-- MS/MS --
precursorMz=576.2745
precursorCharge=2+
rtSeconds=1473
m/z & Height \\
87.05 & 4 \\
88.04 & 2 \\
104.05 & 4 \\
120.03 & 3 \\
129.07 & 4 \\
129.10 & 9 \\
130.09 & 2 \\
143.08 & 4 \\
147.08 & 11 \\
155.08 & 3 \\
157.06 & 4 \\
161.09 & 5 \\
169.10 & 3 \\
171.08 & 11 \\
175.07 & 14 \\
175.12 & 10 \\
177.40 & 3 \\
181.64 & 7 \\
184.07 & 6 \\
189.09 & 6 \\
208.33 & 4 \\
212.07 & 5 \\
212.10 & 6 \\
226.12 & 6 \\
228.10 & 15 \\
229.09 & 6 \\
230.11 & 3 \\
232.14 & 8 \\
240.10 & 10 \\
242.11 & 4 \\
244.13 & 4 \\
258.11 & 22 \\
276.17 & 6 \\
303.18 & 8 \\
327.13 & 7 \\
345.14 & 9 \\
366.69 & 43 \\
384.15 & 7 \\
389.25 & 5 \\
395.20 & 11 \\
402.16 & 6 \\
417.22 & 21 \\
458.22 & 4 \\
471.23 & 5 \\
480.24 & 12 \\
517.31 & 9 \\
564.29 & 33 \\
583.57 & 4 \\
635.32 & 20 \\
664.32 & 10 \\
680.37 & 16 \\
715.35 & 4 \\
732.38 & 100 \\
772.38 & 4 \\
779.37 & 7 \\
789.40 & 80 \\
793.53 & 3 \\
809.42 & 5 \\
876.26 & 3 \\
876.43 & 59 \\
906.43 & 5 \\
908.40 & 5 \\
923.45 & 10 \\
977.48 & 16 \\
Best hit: SSTSGPAFNAGR 99%
PTMs: none
Monoisotopic mass: 1150.5367 Da
Error: -2.0 ppm
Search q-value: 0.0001
Order not shown by the fragments: none
Ions assigned:
mz,ion
175.12,y1
232.14,y2
303.18,y3
417.22,y4
564.29,y5
635.32,y6
732.38,y7
366.69,y7²⁺
789.40,y8
395.20,y8²⁺
876.43,y9
977.48,y10
175.07,b2
715.35,y7-NH3
480.24,y10-H2O²⁺
157.06,b2-H2O
258.11,b3-H2O
345.14,b4-H2O
402.16,b5-H2O
147.08,a2
129.07,int(AG)
155.08,int(GP)
161.09,int(ST-CO)
169.10,int(PA)
171.08,int(ST-H2O)
189.09,int(ST)
226.12,int(GPA)
242.11,int(SGP)
87.05,immonium N

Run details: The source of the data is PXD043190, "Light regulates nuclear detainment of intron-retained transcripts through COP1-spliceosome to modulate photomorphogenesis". Material from Arabidopsis thaliana was analysed. Recorded for this sample: genotype: DCS1 overexpression (YFP tag); treatment: immunoprecipitation bait DCS1 (YFP tag). Digestion of the proteins employed trypsin. Note that the data were acquired on Orbitrap Fusion with HCD fragmentation.